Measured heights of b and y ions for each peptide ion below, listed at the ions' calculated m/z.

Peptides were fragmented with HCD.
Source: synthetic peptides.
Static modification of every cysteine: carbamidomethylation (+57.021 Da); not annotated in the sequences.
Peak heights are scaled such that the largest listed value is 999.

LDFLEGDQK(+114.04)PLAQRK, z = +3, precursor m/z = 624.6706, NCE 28
147.11 40 y1 / 229.12 310 b2
303.21 20 y2 / 356.73 60 y6^2
376.19 280 b3 / 431.27 40 y3
477.80 30 y7^2 / 489.27 50 b4
502.31 60 y4 / 541.83 140 y8^2
599.34 60 y9^2 / 615.39 20 y5
618.31 50 b5 / 627.85 629 y10^2
692.37 999 y11^2 / 712.45 490 y6
748.91 699 y12^2 / 822.45 919 y13^2
879.96 569 y14^2 / 954.58 40 y7
1082.64 50 y8 / 1254.69 30 y10
1383.73 20 y11

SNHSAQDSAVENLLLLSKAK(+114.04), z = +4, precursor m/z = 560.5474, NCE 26
183.11 10 y4^3 / 261.16 120 y1
313.14 30 b6^2 / 330.71 110 y5^2
332.19 130 y2 / 370.65 100 b7^2
387.25 60 y6^2 / 414.17 210 b8^2
426.17 30 b4 / 443.79 20 y7^2
449.69 190 b9^2 / 460.29 180 y3
497.21 80 b5 / 499.22 150 b10^2
500.33 20 y8^2 / 547.32 859 y4
557.35 20 y9^2 / 563.74 190 b11^2
620.76 519 b12^2 / 621.87 120 y10^2
625.27 100 b6 / 660.40 999 y5
671.41 140 y11^2 / 677.31 599 b13^2
706.93 60 y12^2 / 733.85 100 b14^2
740.30 120 b7 / 750.44 30 y13^2
773.49 999 y6 / 790.39 40 b15^2
807.96 40 y14^2 / 827.33 80 b8
886.57 260 y7 / 898.36 330 b9
997.43 110 b10 / 999.66 30 y8
1113.70 30 y9 / 1126.48 40 b11
1240.52 50 b12

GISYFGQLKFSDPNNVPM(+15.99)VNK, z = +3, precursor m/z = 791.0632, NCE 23
147.11 30 y1 / 171.11 210 b2
258.14 190 b3 / 261.16 80 y2
302.66 30 y5^2 / 352.19 10 y6^2
360.22 30 y3 / 421.21 40 b4
507.26 20 y4 / 514.76 659 y9^2
568.28 70 b5 / 572.28 60 y10^2
604.31 999 y5 / 615.79 10 y11^2
625.30 10 b6 / 672.34 50 b12^2
689.33 30 y12^2 / 703.38 120 y6
753.36 140 b7 / 777.88 30 b14^2
809.92 80 y14^2 / 817.42 130 y7
834.90 80 b15^2 / 866.44 50 b8
873.95 50 y15^2 / 884.44 150 b16^2
902.46 509 y16^2 / 931.47 60 y8
975.99 460 y17^2 / 994.54 20 b9
1028.52 280 y9 / 1057.52 140 y18^2
1101.04 400 y19^2 / 1141.60 30 b10
1143.55 30 y10 / 1228.64 40 b11
1230.58 40 y11 / 1343.66 230 b12
1377.65 40 y12

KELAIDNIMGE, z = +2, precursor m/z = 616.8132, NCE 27
148.06 280 y1 / 205.08 999 y2
258.14 40 b2 / 336.12 450 y3
371.23 90 b3 / 392.71 60 b7^2
442.27 100 b4 / 449.21 20 y4
449.26 70 b8^2 / 543.29 20 b10^2
555.35 300 b5 / 563.25 10 y5
670.38 70 b6 / 678.28 50 y6
784.42 350 b7 / 791.36 20 y7
862.40 20 y8 / 897.50 779 b8
975.48 10 y9 / 1028.54 480 b9
1085.57 100 b10

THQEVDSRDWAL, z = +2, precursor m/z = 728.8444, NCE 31
132.10 40 y1 / 239.11 999 b2
367.17 250 b3 / 496.22 80 b4
534.74 110 b9^2 / 627.78 110 b10^2
663.30 120 b11^2 / 678.32 230 y11^2
747.38 460 y6 / 862.41 190 y7
961.47 230 y8 / 1090.52 480 y9
1218.57 889 y10

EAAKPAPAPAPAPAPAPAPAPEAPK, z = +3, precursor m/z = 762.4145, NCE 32
147.11 20 y1 / 201.09 30 b2
244.17 160 y2 / 272.12 30 b3
315.20 90 y3 / 333.18 10 b7^2
355.20 280 y7^2 / 368.70 40 b8^2
390.72 30 y8^2 / 400.22 20 b4
417.23 100 b9^2 / 439.24 579 y9^2
444.25 30 y4 / 452.75 100 b10^2
474.76 50 y10^2 / 497.27 20 b5
501.27 90 b11^2 / 523.29 330 y11^2
536.79 50 b12^2 / 541.30 420 y5
558.81 50 y12^2 / 568.31 180 b6
585.32 30 b13^2 / 607.33 170 y13^2
612.34 40 y6 / 620.84 20 b14^2
642.85 20 y14^2 / 665.36 30 b7
691.38 100 y15^2 / 709.39 869 y7
736.40 450 b8 / 780.43 110 y8
833.45 30 b9 / 859.47 30 y19^2
877.48 999 y9 / 904.49 649 b10
943.51 20 y21^2 / 948.51 120 y10
1001.54 20 b11 / 1045.57 759 y11
1072.58 350 b12 / 1116.60 80 y12
1213.66 380 y13 / 1240.67 140 b14
1284.69 40 y14 / 1381.75 50 y15
1408.76 30 b16

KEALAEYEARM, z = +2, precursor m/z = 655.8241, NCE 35
150.06 29 y1 / 258.14 217 b2
306.16 43 y2 / 329.18 217 b3
377.20 463 y3 / 435.19 14 y7^2
442.27 116 b4 / 506.24 116 y4
513.30 72 b5 / 581.30 43 b10^2
642.35 43 b6 / 669.30 434 y5
798.35 434 y6 / 805.41 14 b7
869.38 999 y7 / 934.45 29 b8
982.47 434 y8 / 1053.50 941 y9
1182.55 536 y10

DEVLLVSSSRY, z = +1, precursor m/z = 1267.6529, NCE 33
245.08 230 b2 / 344.15 819 b3
425.21 110 y3 / 457.23 709 b4
570.31 999 b5 / 599.28 100 y5
669.38 450 b6 / 698.35 80 y6
1023.58 110 y9 / 1152.63 140 y10

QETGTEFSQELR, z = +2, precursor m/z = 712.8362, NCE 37
175.12 609 y1 / 258.11 300 b2
288.20 390 y2 / 359.16 60 b3
417.25 190 y3 / 545.30 190 y4
632.34 779 y5 / 779.40 999 y6
880.37 20 b8 / 908.45 559 y7
1009.49 240 y8 / 1066.52 480 y9
1167.56 749 y10 / 1296.61 80 y11

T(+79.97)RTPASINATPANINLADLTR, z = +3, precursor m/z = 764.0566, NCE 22
175.12 20 y1 / 276.17 20 y2
389.25 20 y3 / 439.17 40 b3
461.21 70 b8^2 / 496.73 280 b9^2
504.28 60 y4 / 547.26 490 b10^2
575.31 100 y5 / 599.33 999 y11^2
631.30 40 b12^2 / 649.86 140 y12^2
685.38 20 y13^2 / 688.32 70 b13^2
688.40 50 y6 / 744.86 220 b14^2
801.89 30 b15^2 / 802.44 260 y7
807.38 40 b7 / 858.43 60 b16^2
915.53 90 y8 / 921.42 40 b8
992.46 120 b9 / 1029.57 100 y9
1093.50 320 b10 / 1100.61 40 y10
1197.66 729 y11 / 1298.71 30 y12

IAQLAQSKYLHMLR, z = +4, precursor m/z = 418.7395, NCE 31
175.12 370 y1 / 185.13 390 b2
278.15 10 y6^3 / 278.65 310 y4^2
288.20 190 y2 / 313.19 360 b3
335.20 70 y5^2 / 392.55 30 y9^3
416.23 180 y10^3 / 416.73 130 y6^2
419.24 749 y3 / 426.27 20 b4
453.92 100 y11^3 / 480.78 190 y7^2
496.61 20 y12^3 / 520.29 40 y13^3
524.29 539 y8^2 / 556.30 849 y4
588.32 220 y9^2 / 623.84 999 y10^2
669.39 470 y5 / 680.38 749 y11^2
744.41 20 y12^2 / 832.45 599 y6
960.54 130 y7 / 1047.58 270 y8
1175.64 50 y9

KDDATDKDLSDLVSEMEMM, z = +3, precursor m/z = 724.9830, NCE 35
150.06 999 y1 / 244.13 80 b2
281.10 500 y2 / 359.16 50 b3
410.14 10 y3 / 430.19 40 b4
445.20 20 b8^2 / 501.74 20 b9^2
531.24 60 b5 / 545.26 40 b10^2
602.77 160 b11^2 / 646.27 110 b6
659.31 250 b12^2 / 708.85 180 b13^2
752.36 90 b14^2 / 774.36 40 b7
816.88 220 b15^2 / 882.40 70 b16^2
889.39 50 b8 / 946.93 80 b17^2
1002.47 80 b9 / 1089.51 20 b10
1204.53 40 b11 / 1317.62 30 b12
1416.69 20 b13

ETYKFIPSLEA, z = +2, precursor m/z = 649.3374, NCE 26
219.10 361 y2 / 516.27 963 y5
669.32 241 b5 / 782.41 999 b6
966.49 554 b8 / 1079.58 530 b9